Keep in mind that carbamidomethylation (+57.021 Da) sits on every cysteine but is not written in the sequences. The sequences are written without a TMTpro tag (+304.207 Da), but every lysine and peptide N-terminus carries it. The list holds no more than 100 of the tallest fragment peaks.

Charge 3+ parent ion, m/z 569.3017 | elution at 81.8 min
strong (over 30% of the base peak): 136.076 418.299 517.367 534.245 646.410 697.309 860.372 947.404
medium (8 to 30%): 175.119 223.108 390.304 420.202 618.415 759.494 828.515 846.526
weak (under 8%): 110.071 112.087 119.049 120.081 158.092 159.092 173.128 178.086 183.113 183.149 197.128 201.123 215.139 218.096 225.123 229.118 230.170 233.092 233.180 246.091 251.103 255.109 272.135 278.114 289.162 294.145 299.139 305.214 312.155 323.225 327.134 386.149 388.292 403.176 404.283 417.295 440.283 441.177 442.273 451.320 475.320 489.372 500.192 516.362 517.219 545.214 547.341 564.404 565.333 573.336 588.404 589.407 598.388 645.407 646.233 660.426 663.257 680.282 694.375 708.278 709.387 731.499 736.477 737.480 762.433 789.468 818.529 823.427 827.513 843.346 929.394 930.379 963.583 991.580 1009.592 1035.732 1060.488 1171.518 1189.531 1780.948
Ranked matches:
1. IVEISYYNMNR, 99%
Precursor error: +0.2 ppm
Bonds covered: 10 of 10
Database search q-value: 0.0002
Source protein: Brefeldin A-inhibited guanine nucleotide-exchange protein 2 (Arfgef2, Q7TSU1)
Species: Rattus norvegicus
Marked peaks: Imm-R-17 112.087, Imm-Y 136.076, y1-17 158.092, internal IS-28 173.128, y1 175.119, internal IS-18 183.113, internal IS 201.123, internal NM-28 218.096, internal SY-28 223.108, internal VE 229.118, internal SY-18 233.092, internal NM 246.091, internal SY 251.103, y2-17 272.135, internal YN 278.114, y2 289.162, internal YY-28 299.139, intact tag 305.214, internal YY 327.134, a1 390.304, y3-17 403.176, b1 418.299, y3 420.202, internal YYN 441.177, a2 489.372, y4-17 517.219, b2 517.367, y4 534.245, a3 618.415, b3 646.410, y5-17 680.282, y5 697.309, a4 731.499, b4 759.494, a5 818.529, b5-18 828.515, y6-17 843.346, b5 846.526, y6 860.372, y7-18 929.394, y7-17 930.379, y7 947.404, b6-18 991.580, b6 1009.592, y8 1060.488, y9-18 1171.518, y9 1189.531

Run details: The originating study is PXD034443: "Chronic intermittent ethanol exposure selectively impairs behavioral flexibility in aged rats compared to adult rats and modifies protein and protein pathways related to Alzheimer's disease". Sample: Rattus norvegicus. Conditions of this sample: material: hippocampus; time: young adult (8 weeks old at start); tmt mix: ethanol gavage and water gavage rats; fraction: 9. Enzymatic digestion was performed using trypsin. Instrument = Q Exactive HF.